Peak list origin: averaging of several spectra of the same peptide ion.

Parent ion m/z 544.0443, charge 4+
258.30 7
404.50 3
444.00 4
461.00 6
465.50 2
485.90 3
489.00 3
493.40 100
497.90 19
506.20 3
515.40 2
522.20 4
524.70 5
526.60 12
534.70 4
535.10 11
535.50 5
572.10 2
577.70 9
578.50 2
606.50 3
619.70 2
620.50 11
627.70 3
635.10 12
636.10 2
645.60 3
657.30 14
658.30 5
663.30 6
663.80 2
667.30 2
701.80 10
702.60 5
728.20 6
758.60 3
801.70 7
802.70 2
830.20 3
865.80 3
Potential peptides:
#1 ADEKKFWGKYLYEIARR	near certain, 99%
Mods: none
Theoretical neutral mass: 2172.1480 Da
Protein match: Albumin (ALB, P02769)
Taxon: Bos taurus
Assigned peaks: 515.40 y4, 535.10 y12^3+, 577.70 y13^3+, 606.50 y9^2+, 620.50 y14^3+, 635.10 y10^2+, 657.30 y15-18^3+, 701.80 y16^3+, 801.70 y12^2+, 830.20 b13^2+

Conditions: Derived from Bos taurus. Precursors were fragmented using CID. Fragment tolerance: 0.5 m/z.